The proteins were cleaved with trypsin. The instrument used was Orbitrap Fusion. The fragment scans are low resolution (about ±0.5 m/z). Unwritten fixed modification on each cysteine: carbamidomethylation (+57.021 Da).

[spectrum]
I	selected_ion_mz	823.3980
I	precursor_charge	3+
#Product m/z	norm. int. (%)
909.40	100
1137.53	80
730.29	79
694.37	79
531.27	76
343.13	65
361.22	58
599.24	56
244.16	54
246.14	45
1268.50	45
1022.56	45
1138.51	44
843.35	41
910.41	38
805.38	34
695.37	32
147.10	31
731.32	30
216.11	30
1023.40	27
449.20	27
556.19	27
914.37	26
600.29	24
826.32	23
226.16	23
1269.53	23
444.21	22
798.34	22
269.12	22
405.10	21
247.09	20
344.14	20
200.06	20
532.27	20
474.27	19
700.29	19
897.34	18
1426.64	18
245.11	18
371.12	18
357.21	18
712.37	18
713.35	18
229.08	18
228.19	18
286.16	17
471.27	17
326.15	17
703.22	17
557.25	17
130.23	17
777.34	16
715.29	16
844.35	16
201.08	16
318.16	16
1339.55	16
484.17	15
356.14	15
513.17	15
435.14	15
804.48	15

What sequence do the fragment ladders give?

Precursor record: m/z 823.3980 | charge 3+ | neutral mass 2467.172 Da.

y ladder, read from the C-terminal end, beginning with water plus a proton (19.018):
y1 147.10: +128.08 = K/Q
y2 246.14: +99.04 = V
y3 361.22: +115.08 = D
y4 474.27: +113.05 = L/I
y5 531.27: +57.00 = G
y6 694.37: +163.10 = Y
y8 909.40: +215.03 = a gap (could be K/Q + S, or N + T, in either order)
y9 1022.56: +113.16 = L/I
y10 1137.53: +114.97 = D
y11 1268.50: +130.97 = M
y12 1339.55: +71.05 = A
y13 1426.64: +87.09 = S
Intact peptide (MH+) less the final y ion: 1041.54 = a stretch of undetermined residues

Starting from a proton (1.007), the b series reads from the N-terminus:
b2 244.16: +243.15 = a gap (could be D + K/Q, or E + N, or G + W, or R + S, in either order)
b3 343.13: +98.97 = V
b4 471.27: +128.14 = K/Q
b5 599.24: +127.97 = K/Q
b6 730.29: +131.05 = M
b7 843.35: +113.06 = L/I
b8 914.37: +71.02 = A

Joining the ladders at b 914.37 and y 1426.64: 128.18 = K/Q

Combined: [243.15 Da]V(K/Q)(K/Q)MLA(K/Q)SAMDL[215.03 Da]YGLDV(K/Q). These steps give only the mass of each gap. Leu and Ile weigh the same, so both are written L.

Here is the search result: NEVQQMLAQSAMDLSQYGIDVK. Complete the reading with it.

NE accounts for the 243.15 gap (calc. 243.086).
SQ accounts for the 215.03 gap (calc. 215.091).
Total: 2467.172 Da calculated, 2467.172 Da from the precursor.

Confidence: 99%
Annotated peaks:
* 147.10 = y1
* 216.11 = a2
* 228.19 = y2-H2O
* 229.08 = y2-NH3
* 244.16 = b2
* 246.14 = y2
* 326.15 = b3-NH3
* 343.13 = b3
* 361.22 = y3
* 471.27 = b4
* 474.27 = y4
* 531.27 = y5
* 532.27 = y5 iso1
* 599.24 = b5
* 600.29 = b5 iso1
* 694.37 = y6
* 695.37 = y6 iso1
* 730.29 = b6
* 731.32 = b6 iso1
* 804.48 = y15-H2O²⁺ or y7-H2O
* 805.38 = y7-NH3
* 826.32 = b7-NH3
* 843.35 = b7
* 844.35 = b7 iso1
* 897.34 = b8-NH3
* 909.40 = y8
* 910.41 = y8 iso1
* 914.37 = b8
* 1022.56 = y9
* 1023.40 = y9 iso1
* 1137.53 = y10
* 1138.51 = y10 iso1
* 1268.50 = y11
* 1269.53 = y11 iso1
* 1339.55 = y12
* 1426.64 = y13